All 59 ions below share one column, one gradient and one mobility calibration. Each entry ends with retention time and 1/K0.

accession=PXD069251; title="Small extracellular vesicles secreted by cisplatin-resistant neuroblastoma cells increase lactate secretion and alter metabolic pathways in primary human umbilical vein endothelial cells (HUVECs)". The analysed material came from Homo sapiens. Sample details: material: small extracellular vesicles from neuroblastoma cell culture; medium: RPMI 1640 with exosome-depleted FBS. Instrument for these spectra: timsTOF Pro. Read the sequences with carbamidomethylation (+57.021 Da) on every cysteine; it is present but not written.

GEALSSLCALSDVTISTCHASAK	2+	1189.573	38.4	1.371
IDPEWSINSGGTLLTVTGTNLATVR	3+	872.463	48.7	1.098
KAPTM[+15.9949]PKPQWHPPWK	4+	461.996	18.9	0.794
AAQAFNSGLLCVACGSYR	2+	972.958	38.3	1.146
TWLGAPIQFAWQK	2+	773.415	48.9	1.027
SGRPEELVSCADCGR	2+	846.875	16.5	1.044
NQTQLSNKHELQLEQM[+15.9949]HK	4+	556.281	11.3	0.830
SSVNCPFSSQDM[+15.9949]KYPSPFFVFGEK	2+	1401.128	45.5	1.323
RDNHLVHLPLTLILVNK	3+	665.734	40.0	0.886
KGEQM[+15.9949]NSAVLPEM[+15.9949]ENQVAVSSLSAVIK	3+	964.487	39.9	1.026
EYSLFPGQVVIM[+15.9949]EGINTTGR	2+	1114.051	47.6	1.230
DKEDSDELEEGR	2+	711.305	11.0	0.957
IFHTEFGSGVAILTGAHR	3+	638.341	34.7	0.964
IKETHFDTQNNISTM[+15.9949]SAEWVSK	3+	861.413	25.1	0.971
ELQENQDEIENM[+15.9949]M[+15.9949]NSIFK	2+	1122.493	31.7	1.197
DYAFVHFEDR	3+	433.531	31.4	0.782
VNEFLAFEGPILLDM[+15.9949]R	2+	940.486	53.6	1.139
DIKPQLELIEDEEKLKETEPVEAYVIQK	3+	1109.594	42.4	1.104
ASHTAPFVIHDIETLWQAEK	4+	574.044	45.3	0.830
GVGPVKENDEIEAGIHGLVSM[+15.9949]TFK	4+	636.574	41.5	0.887
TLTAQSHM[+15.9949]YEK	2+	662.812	9.8	0.990
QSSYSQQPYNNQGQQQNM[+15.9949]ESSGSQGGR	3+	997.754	11.8	0.963
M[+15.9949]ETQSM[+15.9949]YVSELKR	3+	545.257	16.6	0.808
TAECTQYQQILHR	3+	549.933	20.7	0.807
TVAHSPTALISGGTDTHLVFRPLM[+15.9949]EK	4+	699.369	33.7	0.962
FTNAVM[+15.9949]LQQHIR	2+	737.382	20.8	1.038
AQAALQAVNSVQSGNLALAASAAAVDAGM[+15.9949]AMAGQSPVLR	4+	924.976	56.2	1.149
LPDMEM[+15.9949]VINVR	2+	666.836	37.8	0.957
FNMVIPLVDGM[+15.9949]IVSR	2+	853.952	51.3	1.086
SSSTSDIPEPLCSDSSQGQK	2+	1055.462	24.6	1.148
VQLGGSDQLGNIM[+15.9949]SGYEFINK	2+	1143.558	41.0	1.245
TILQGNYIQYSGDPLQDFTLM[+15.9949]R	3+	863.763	50.9	0.985
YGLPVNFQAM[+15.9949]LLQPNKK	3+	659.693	40.1	0.927
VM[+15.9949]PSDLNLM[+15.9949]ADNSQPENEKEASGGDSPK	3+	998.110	21.8	0.990
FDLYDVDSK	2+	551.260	31.2	0.857
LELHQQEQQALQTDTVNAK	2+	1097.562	22.1	1.210
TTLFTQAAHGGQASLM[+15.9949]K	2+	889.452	21.9	1.242
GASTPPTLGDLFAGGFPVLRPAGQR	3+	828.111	52.4	0.935
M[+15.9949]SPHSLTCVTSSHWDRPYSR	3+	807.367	19.8	1.004
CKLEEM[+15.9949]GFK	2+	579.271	12.6	0.904
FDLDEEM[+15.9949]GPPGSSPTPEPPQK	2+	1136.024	28.7	1.217
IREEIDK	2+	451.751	9.6	0.801
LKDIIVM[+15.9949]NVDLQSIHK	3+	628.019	30.4	0.894
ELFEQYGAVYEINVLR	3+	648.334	49.4	0.937
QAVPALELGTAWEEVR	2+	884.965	46.5	1.094
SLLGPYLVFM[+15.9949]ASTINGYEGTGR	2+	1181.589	53.1	1.263
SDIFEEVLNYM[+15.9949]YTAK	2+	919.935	50.0	1.139
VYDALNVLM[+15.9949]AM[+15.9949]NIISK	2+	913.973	45.6	1.115
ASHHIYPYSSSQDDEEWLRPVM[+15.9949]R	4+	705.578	26.9	0.938
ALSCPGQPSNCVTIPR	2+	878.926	25.1	1.067
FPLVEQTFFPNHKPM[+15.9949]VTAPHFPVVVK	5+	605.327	42.0	0.926
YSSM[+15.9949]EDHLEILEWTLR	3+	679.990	45.1	0.846
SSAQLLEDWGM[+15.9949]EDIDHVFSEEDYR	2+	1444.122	49.8	1.341
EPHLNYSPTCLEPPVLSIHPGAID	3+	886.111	45.9	0.947
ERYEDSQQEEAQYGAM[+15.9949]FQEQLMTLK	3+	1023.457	40.3	1.020
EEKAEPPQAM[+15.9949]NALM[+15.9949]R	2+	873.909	13.9	1.075
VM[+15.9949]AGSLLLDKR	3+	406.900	21.0	0.763
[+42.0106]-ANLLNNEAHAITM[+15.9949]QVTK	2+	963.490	35.4	1.170
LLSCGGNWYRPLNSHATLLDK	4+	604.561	33.5	0.881